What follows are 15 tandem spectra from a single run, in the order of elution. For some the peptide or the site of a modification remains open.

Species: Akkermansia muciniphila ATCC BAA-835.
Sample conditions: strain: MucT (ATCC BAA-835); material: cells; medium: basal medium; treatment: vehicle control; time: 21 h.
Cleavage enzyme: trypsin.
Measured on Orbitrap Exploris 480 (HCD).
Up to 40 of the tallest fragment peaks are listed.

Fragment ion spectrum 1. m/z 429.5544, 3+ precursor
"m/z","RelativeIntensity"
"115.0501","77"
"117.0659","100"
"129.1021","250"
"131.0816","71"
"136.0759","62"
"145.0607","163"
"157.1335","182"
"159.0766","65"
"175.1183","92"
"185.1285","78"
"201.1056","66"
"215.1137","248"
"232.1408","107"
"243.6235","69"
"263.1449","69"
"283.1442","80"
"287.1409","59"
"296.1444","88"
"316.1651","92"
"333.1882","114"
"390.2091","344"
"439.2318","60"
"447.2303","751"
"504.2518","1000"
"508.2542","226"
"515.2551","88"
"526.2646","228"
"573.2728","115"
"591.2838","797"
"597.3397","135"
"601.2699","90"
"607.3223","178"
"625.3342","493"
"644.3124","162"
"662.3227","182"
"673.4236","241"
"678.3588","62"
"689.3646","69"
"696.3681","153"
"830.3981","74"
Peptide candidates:
1) KYFSVASGGGTGR | 99%
Molecular formula: C56H87N17O18
Stretches of unproven order: K1-F3
Ions assigned: 115.0501 int(GG); 117.0659 int(SG-CO); 131.0816 int(AS-CO); 136.0759 immonium Y; 145.0607 int(SG); 159.0766 int(AS); 175.1183 y1; 215.1137 y2-NH3; 232.1408 y2; 243.6235 y6-H2O 2+; 287.1409 y7-H2O 2+; 296.1444 y7 2+; 316.1651 y3-NH3; 333.1882 y3; 390.2091 y4; 439.2318 b3; 447.2303 y5; 504.2518 y6; 508.2542 b4-H2O; 526.2646 b4; 573.2728 y7-H2O; 591.2838 y7; 597.3397 a5; 607.3223 b5-H2O; 625.3342 b5; 644.3124 y8-H2O; 662.3227 y8; 678.3588 b6-H2O; 696.3681 b6

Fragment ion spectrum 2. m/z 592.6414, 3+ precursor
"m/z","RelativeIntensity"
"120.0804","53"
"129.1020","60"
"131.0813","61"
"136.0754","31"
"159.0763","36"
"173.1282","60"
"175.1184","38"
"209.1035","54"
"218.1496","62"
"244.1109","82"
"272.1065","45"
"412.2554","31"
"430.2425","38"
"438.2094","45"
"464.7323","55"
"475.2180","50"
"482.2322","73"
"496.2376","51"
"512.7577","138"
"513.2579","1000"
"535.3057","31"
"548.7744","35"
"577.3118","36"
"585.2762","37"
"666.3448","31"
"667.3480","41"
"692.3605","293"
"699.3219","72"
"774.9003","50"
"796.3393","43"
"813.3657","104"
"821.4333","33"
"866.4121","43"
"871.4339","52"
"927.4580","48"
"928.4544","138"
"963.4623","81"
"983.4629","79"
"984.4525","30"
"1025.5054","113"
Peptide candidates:
1) VQKERQDAPFFPSAR | 90%
Molecular formula: C79H122N24O23
Stretches of unproven order: V1-Q2, K3-A8, P9-F10, P12-A14
Ions assigned: 120.0804 immonium F; 175.1184 y1; 430.2425 y4; 577.3118 y5; 774.9003 y13 2+; 821.4333 y7

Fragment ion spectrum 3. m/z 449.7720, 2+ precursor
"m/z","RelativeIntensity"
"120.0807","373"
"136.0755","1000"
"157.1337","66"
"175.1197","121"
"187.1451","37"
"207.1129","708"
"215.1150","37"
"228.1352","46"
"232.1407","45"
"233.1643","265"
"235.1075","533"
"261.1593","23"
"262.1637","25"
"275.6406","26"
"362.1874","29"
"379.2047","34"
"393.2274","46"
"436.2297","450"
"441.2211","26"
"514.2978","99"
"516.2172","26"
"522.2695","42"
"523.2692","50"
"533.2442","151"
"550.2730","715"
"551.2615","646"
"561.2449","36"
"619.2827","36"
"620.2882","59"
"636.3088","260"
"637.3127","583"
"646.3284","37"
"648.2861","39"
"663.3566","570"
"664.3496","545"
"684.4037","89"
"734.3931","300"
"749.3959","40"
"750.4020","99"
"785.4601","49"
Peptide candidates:
1) ITGIPLER | 90%
Molecular formula: C40H71N11O12
Stretches of unproven order: G3-I4, P5-E7
Ions assigned: 175.1197 y1; 187.1451 a2; 393.2274 y7 2+; 514.2978 y4; 684.4037 y6; 785.4601 y7
Likely co-fragmented peptide: YAINGFGR [z=2] - 232.1407 y2; 235.1075 b2; 436.2297 y4; 550.2730 y5; 663.3566 y6; 734.3931 y7

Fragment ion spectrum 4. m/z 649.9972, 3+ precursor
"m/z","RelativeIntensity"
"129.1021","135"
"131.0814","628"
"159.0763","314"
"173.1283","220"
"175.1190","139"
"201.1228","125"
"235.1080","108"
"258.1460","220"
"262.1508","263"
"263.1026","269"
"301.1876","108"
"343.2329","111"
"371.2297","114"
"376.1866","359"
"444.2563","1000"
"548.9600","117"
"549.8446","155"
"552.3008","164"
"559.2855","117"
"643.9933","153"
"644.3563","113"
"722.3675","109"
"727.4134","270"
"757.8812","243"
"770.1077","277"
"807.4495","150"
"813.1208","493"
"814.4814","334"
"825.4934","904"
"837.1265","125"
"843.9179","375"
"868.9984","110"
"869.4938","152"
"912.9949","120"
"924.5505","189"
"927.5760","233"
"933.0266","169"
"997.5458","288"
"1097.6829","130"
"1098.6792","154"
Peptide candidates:
1) SSELAELDRASREIESR | 60%
Ions assigned: 175.1190 y1; 262.1508 y2; 548.9600 y14 3+; 552.3008 y9 2+; 643.9933 precursor-H2O 3+; 722.3675 y12-NH3 2+; 757.8812 y13-NH3 2+; 843.9179 b15 2+

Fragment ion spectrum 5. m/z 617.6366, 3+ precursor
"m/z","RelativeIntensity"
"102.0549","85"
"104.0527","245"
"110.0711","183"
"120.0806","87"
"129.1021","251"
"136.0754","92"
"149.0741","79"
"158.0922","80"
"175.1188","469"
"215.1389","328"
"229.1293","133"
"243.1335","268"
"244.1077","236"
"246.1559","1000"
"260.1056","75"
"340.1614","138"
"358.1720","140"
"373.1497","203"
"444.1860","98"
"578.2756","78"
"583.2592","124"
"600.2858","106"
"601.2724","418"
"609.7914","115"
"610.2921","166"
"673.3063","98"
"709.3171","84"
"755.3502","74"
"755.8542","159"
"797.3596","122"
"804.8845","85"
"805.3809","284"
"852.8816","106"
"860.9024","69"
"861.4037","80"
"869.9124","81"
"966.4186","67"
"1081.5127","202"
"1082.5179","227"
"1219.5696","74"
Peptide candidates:
1) LEVGYAHGTEEFTLER | 90%
Molecular formula: C82H123N21O28
Stretches of unproven order: L1-E2, G4-A6, G8-E15
Ions assigned: 102.0549 immonium E; 110.0711 immonium H; 120.0806 immonium F; 136.0754 immonium Y; 158.0922 y1-NH3; 175.1188 y1; 215.1389 a2; 243.1335 b2; 601.2724 y10-NH3 2+; 609.7914 y10 2+; 610.2921 y10 2+ 13C; 755.3502 y13 2+; 804.8845 y14 2+; 1081.5127 y9; 1082.5179 y9 13C

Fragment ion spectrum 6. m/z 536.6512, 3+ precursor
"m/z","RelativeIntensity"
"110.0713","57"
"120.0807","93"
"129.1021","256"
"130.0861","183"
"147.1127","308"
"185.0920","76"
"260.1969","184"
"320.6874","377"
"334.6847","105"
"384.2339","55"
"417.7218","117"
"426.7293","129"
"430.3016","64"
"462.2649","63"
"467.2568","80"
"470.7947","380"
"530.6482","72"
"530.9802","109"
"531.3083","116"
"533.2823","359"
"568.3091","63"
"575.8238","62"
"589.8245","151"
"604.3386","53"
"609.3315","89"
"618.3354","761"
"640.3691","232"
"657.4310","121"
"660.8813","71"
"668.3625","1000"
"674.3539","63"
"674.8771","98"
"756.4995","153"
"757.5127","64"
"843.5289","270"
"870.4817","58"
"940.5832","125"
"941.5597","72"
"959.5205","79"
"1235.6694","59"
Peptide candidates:
1) GGLRFHPSVNLGILK | 99%
Molecular formula: C74H122N22O18
Stretches of unproven order: G1-R4
Ions assigned: 110.0713 immonium H; 120.0807 immonium F; 129.1021 y1-H2O; 130.0861 y1-NH3; 147.1127 y1; 185.0920 int(PS); 260.1969 y2; 334.6847 b6 2+; 384.2339 b4; 417.7218 b8-H2O 2+; 426.7293 b8 2+; 430.3016 y4; 467.2568 b9-H2O 2+; 470.7947 y9 2+; 530.6482 precursor-H2O 3+; 530.9802 precursor-NH3 3+; 531.3083 b5; 533.2823 b10 2+; 568.3091 int(PSVNLG); 589.8245 b11 2+; 609.3315 b12-H2O 2+; 618.3354 b12 2+; 640.3691 a6; 657.4310 y6; 668.3625 b6; 674.8771 b13 2+; 756.4995 y7; 843.5289 y8; 940.5832 y9; 1235.6694 b12

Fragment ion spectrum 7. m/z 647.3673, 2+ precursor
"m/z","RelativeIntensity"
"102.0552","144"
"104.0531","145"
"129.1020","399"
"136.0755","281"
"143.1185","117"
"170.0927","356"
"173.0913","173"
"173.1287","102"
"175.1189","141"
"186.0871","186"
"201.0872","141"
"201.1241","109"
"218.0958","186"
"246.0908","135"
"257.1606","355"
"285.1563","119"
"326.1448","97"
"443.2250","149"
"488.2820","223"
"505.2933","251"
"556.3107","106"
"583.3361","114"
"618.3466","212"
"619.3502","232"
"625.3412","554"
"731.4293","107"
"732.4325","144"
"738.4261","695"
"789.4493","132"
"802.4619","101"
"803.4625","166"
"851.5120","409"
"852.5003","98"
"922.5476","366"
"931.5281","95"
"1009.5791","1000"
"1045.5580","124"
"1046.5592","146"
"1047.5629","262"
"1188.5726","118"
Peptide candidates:
1) AGGVSAIIHEIAR | 99%
Molecular formula: C56H96N18O17
Stretches of unproven order: A1-G2, E10-A12
Ions assigned: 102.0552 immonium E; 175.1189 y1; 186.0871 b3; 257.1606 a4; 285.1563 b4; 443.2250 b6; 488.2820 y4; 505.2933 y9 2+; 556.3107 b7; 583.3361 y11 2+; 625.3412 y5; 738.4261 y6; 851.5120 y7; 922.5476 y8; 1009.5791 y9
Likely co-fragmented peptide: NMDQAISEALAK [z=2] - 246.0908 b2; 618.3466 y6; 731.4293 y7; 802.4619 y8; 1045.5580 y10

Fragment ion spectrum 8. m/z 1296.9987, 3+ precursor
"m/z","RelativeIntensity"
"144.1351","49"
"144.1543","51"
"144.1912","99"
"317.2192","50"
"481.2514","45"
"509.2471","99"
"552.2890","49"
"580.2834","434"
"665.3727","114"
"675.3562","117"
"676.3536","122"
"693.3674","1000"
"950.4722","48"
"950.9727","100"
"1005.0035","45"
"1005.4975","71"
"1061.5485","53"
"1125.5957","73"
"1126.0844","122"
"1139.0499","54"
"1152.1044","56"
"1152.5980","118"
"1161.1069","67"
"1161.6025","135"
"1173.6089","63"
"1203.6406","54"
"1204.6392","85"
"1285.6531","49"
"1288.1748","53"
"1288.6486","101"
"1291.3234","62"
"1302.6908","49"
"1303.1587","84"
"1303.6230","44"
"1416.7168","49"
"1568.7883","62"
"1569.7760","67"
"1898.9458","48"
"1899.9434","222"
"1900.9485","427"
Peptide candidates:
1) VTNWTLLRDQTTDAGHQALKAPADWSVNGIQPAGTR | 60%
Ions assigned: 1005.0035 b18 2+; 1005.4975 b18 2+ 13C; 1061.5485 b19 2+; 1125.5957 b20 2+; 1152.1044 b21-H2O 2+; 1152.5980 b21-NH3 2+; 1161.1069 b21 2+; 1161.6025 b21 2+ 13C; 1285.6531 y12; 1291.3234 precursor-NH3 3+; 1302.6908 b24 2+; 1568.7883 y15
Likely co-fragmented peptide: TVNGHAIPPAMSPDAPDYVQNVLGK [z=2] - 317.2192 y3; 509.2471 b5; 580.2834 b6; 693.3674 b7; 1203.6406 y11; 1898.9458 y18

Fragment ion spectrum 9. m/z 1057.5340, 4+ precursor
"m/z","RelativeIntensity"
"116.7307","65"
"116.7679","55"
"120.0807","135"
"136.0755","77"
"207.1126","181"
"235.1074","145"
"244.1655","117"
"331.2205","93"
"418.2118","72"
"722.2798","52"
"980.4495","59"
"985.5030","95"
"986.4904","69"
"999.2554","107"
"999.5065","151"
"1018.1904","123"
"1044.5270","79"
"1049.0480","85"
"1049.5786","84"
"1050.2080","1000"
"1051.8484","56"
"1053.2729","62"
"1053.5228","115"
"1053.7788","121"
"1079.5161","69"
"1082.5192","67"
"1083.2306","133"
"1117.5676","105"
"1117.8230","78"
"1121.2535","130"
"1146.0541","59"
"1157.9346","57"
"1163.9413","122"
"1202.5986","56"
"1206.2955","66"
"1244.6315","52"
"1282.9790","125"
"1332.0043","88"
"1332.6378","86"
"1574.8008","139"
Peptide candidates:
1) AYFNDGAQLVPPHDKAVIKEVNSLTSEEYEPLPEDRR | 90%
Molecular formula: C187H288N50O62
Stretches of unproven order: A1-Y2, F3-N4, G6-L9, H13-V17, K19-D35
Ions assigned: 120.0807 immonium F; 136.0755 immonium Y; 207.1126 a2; 235.1074 b2; 331.2205 y2; 722.2798 b7-NH3; 980.4495 b9; 985.5030 y25 3+; 1050.2080 y27 3+; 1053.2729 precursor-NH3 4+; 1053.5228 precursor-NH3 4+ 13C; 1053.7788 precursor-NH3 4+ 13C2; 1079.5161 b10; 1083.2306 y28 3+; 1146.0541 y19 2+; 1202.5986 y20 2+; 1206.2955 y32 3+; 1244.6315 y33 3+; 1574.8008 y27 2+

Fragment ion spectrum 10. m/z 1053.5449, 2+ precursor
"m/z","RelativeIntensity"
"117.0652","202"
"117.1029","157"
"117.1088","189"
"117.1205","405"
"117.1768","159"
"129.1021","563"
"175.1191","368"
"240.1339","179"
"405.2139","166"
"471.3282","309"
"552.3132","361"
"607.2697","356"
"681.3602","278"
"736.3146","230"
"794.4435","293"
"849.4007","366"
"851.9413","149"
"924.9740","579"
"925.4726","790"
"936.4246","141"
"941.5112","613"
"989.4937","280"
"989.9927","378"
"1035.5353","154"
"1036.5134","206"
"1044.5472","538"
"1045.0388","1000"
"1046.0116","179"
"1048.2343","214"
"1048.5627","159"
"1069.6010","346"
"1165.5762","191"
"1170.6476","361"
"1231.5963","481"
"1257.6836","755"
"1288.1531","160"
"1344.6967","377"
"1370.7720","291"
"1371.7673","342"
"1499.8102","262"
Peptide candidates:
1) KEFSDELSTKFLETYLR | 99%
Molecular formula: C96H148N22O31
Stretches of unproven order: S4-D5, T14-L16
Ions assigned: 175.1191 y1; 240.1339 b2-H2O; 405.2139 b3; 552.3132 y4; 607.2697 b5; 681.3602 y5; 736.3146 b6; 794.4435 y6; 849.4007 b7; 924.9740 y15 2+; 925.4726 y15 2+ 13C; 936.4246 b8; 941.5112 y7; 989.4937 y16 2+; 989.9927 y16 2+ 13C; 1044.5472 precursor-H2O 2+; 1045.0388 precursor-NH3 2+; 1069.6010 y8; 1165.5762 b10; 1170.6476 y9; 1257.6836 y10; 1370.7720 y11; 1371.7673 y11 13C; 1499.8102 y12

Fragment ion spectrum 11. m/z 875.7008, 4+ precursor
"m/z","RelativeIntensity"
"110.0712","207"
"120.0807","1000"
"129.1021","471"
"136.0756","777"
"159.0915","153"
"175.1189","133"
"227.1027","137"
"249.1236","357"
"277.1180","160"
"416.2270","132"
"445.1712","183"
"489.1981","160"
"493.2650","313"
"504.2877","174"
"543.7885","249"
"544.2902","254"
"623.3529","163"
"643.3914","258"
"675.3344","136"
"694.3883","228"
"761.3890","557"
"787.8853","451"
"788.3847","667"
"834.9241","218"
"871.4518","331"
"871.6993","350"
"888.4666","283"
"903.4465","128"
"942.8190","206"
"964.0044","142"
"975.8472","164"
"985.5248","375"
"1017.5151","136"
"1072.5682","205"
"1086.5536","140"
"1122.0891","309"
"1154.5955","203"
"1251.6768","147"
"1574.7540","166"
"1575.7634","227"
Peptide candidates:
1) EFADLVSYARKYGVNIVPEFDTPGHALSFTR | 90%
Molecular formula: C161H239N41O47
Stretches of unproven order: E1-F2, A3-V6, S7-V17, P18-D21, L27-T30
Ions assigned: 110.0712 immonium H; 120.0807 immonium F; 136.0756 immonium Y; 175.1189 y1; 227.1027 int(PE); 249.1236 a2; 277.1180 b2; 416.2270 y7 2+; 445.1712 b4-H2O; 489.1981 int(PEFD); 493.2650 y9 2+; 543.7885 y10 2+; 544.2902 y10 2+ 13C; 623.3529 y5; 675.3344 b6; 694.3883 y6; 787.8853 y14 2+; 788.3847 y14 2+ 13C; 888.4666 y8; 985.5248 y9; 1574.7540 y14; 1575.7634 y14 13C

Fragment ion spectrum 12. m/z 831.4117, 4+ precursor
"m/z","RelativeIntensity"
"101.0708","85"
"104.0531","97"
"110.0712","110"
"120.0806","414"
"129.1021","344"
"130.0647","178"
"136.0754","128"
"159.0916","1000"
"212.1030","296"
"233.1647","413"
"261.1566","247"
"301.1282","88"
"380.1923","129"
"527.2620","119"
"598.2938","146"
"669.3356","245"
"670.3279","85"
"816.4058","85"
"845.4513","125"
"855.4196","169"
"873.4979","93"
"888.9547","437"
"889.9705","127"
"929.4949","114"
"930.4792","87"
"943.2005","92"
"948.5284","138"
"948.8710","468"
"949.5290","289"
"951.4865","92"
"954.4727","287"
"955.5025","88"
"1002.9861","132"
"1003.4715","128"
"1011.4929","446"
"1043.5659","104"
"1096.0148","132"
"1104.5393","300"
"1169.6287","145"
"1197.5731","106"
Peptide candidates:
1) FIPNPAFAAWWNMGNLEGHGGPLSQQQINK | 90%
Molecular formula: C152H220N42O41S
Stretches of unproven order: F1-I2, P3-A9, G14-H19, G20-L23, S24-K30
Ions assigned: 101.0708 immonium Q; 104.0531 immonium M; 110.0712 immonium H; 120.0806 immonium F; 129.1021 y1-H2O; 159.0916 immonium W; 212.1030 int(PN); 233.1647 a2; 261.1566 b2; 301.1282 int(WN); 380.1923 int(PNPA); 527.2620 int(PNPAF); 845.4513 y7; 888.9547 y17 2+; 929.4949 b9; 954.4727 y18 2+; 1002.9861 y19-NH3 2+; 1011.4929 y19 2+; 1096.0148 y20-NH3 2+; 1104.5393 y20 2+; 1169.6287 y11; 1197.5731 y21 2+

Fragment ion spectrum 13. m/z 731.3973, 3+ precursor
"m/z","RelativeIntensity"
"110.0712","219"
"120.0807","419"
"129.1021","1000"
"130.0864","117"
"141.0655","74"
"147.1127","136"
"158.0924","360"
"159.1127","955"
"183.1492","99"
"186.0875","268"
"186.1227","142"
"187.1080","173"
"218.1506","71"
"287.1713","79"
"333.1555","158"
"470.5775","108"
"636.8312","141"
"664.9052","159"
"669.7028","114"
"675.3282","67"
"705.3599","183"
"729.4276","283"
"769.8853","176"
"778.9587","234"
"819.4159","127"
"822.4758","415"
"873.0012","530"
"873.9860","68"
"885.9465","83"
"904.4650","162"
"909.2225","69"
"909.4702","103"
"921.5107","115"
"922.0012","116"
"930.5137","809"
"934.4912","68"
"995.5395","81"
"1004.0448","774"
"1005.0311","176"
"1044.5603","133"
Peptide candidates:
1) NAFDTSVETVVKDSLRALAR | 90%
Molecular formula: C94H158N28O32
Stretches of unproven order: N1-A2, T9-R20
Ions assigned: 120.0807 immonium F; 158.0924 a2; 159.1127 int(SV-CO); 186.0875 b2; 187.1080 int(SV); 333.1555 b3; 664.9052 y12 2+; 669.7028 y18 3+; 729.4276 y13 2+; 778.9587 y14 2+; 822.4758 y15 2+; 873.0012 y16 2+; 921.5107 y17-H2O 2+; 922.0012 y17-NH3 2+; 930.5137 y17 2+; 995.5395 y18-NH3 2+; 1004.0448 y18 2+

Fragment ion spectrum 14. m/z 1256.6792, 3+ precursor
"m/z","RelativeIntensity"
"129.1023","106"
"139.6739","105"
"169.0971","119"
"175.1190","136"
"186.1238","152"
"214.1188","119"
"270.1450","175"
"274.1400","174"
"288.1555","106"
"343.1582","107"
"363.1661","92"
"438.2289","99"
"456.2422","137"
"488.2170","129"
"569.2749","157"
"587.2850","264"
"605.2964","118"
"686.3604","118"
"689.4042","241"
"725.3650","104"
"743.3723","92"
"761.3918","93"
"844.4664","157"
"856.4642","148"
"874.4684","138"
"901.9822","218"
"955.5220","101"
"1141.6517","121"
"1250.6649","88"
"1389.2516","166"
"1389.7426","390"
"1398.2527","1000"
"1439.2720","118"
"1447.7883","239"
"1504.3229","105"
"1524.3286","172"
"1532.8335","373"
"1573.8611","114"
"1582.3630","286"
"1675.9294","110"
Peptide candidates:
1) TSVMSVVGLVPAVLQGVNVDDLLEGARLMDEKTRR | 90%
Molecular formula: C161H279N47O52S2
Stretches of unproven order: T1-V3, M4-V6, P11-D20, L22-D30, E31-R34
Ions assigned: 169.0971 int(PA); 175.1190 y1; 186.1238 int(VN-CO); 214.1188 int(VN); 270.1450 b3-H2O; 288.1555 b3; 488.2170 b5-H2O; 587.2850 b6-H2O; 605.2964 b6; 686.3604 b7-H2O; 689.4042 y5; 743.3723 b8-H2O; 761.3918 b8; 844.4664 y14 2+; 856.4642 b9-H2O; 874.4684 b9; 901.9822 y15 2+; 955.5220 b10-H2O; 1250.6649 precursor-H2O 3+; 1389.2516 y25-H2O 2+; 1389.7426 y25-NH3 2+; 1398.2527 y25 2+; 1439.2720 y26-NH3 2+; 1447.7883 y26 2+; 1504.3229 y27 2+; 1524.3286 y28-NH3 2+; 1532.8335 y28 2+; 1573.8611 y29-NH3 2+; 1582.3630 y29 2+

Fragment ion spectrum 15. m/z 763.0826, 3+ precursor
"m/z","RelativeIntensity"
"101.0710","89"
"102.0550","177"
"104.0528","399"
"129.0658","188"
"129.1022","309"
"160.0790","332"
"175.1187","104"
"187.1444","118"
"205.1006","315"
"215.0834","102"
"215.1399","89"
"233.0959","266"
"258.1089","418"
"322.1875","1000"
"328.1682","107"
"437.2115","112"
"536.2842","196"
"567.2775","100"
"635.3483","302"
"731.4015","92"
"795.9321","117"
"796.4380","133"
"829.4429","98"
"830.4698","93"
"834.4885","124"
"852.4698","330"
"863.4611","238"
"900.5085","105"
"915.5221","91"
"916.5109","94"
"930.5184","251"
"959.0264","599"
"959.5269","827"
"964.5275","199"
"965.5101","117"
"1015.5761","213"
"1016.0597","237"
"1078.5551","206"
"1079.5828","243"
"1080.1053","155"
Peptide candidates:
1) AGELGGVLEVVLNRLAEYQEK | 90%
Molecular formula: C101H167N27O33
Stretches of unproven order: A1-G2, G6-V7, V10-E17, Y18-K21
Ions assigned: 101.0710 a2; 102.0550 immonium E; 129.0658 b2; 129.1022 y1-H2O; 258.1089 b3; 567.2775 y4; 731.4015 y12 2+; 795.9321 y13 2+; 796.4380 y13 2+ 13C; 852.4698 y14 2+; 930.5184 y16 2+; 959.0264 y17 2+; 959.5269 y17 2+ 13C; 1015.5761 y18 2+